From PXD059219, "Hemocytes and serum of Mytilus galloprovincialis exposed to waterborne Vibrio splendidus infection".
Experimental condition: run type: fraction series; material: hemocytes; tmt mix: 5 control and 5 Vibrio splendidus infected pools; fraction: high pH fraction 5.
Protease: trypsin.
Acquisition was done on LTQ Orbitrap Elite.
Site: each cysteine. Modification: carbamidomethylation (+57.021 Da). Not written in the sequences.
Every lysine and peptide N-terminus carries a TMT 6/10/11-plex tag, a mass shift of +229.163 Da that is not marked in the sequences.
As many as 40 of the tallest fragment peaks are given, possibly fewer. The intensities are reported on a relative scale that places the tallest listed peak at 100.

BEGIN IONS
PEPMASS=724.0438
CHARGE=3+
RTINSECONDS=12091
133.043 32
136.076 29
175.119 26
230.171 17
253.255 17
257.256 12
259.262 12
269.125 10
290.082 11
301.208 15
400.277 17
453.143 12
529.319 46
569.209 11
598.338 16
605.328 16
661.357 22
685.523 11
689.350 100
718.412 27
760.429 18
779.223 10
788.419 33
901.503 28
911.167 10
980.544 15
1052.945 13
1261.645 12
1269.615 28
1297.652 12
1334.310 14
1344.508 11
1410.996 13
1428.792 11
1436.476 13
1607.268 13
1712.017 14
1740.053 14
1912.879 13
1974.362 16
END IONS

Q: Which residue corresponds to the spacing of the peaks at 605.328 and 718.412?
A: The distance between the peaks is 113.084, which fits the residue mass of leucine or isoleucine (L/I), 113.084.

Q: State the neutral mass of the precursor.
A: The value is 2169.110 Da, the product of (m/z − 1.00728) and 3.

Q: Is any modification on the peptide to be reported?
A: No reportable modification.

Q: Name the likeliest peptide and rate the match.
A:
- AVECVLCEYVLSTLER, probability 99%

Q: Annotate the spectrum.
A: y1 (175.119); y5 (605.328); y6 (718.412); y8 (980.544); y10 (1269.615); b1 (301.208); b2 (400.277); b3 (529.319); b4 (689.350); b5 (788.419); b6 (901.503); a4 (661.357); a5 (760.429); int(EC) (290.082); int(CEY) (453.143); immonium C(cam) (133.043); immonium Y (136.076); whole tag (230.171)